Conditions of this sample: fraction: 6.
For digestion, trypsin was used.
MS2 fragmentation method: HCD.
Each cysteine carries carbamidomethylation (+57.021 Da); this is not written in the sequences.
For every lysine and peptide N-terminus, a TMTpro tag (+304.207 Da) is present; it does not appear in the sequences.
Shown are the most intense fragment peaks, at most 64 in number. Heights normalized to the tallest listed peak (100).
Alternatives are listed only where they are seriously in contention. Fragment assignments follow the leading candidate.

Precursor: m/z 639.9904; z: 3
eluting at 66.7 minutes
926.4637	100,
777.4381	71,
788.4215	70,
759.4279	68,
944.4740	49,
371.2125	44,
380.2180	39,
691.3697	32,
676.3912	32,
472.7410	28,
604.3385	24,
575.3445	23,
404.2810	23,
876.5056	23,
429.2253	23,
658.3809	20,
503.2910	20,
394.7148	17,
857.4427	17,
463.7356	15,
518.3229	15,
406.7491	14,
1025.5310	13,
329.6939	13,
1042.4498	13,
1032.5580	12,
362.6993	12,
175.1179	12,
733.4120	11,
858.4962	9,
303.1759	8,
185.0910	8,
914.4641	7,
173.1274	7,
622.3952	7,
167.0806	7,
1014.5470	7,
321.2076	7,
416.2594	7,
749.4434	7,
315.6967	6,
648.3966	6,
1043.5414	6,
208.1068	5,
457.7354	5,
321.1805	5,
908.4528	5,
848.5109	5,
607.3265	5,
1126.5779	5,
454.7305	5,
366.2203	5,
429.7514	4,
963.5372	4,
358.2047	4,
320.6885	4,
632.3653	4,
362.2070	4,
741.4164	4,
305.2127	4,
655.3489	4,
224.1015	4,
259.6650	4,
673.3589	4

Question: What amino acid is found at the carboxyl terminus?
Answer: R, arginine.

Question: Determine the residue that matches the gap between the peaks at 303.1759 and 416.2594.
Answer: Measured gap 113.0835 versus residue mass 113.0841: a match to leucine or isoleucine (L/I).

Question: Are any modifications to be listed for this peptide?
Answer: Yes. To report: phosphorylation on S8.

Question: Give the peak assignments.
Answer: y1 = 175.1179, y2 = 303.1759, y3 = 416.2594, y4 = 503.2910, y5 = 604.3385, y6 = 691.3697, y7 = 788.4215, y7(2+) = 394.7148, y9 = 1042.4498, b1 = 404.2810, b2 = 518.3229, b3 = 575.3445, b4 = 676.3912, b5 = 777.4381, b6 = 876.5056, b7 = 963.5372, y6-H2O = 673.3589, y8-H3PO4 = 857.4427, y8-H3PO4(2+) = 429.2253, y9-H3PO4 = 944.4740, y9-H3PO4(2+) = 472.7410, y10-H3PO4 = 1043.5414, b4-H2O = 658.3809, b5-H2O = 759.4279, b6-H2O = 858.4962, b8-H3PO4 = 1032.5580, a4 = 648.3966, a5 = 749.4434, a6 = 848.5109, prec-H3PO4(3+) = 607.3265, int(PS-H2O) = 167.0806, int(PS) = 185.0910, intact tag = 305.2127

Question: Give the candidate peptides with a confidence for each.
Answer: VNGTTVSS(ph)PSTSLQR, probability 0.99

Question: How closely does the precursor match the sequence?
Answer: The expected m/z is 639.9916, making the error -1.9 ppm.

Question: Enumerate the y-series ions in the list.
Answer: y1, y2, y3, y4, y5, y6, y7 and y9.

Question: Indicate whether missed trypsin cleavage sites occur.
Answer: The peptide contains none.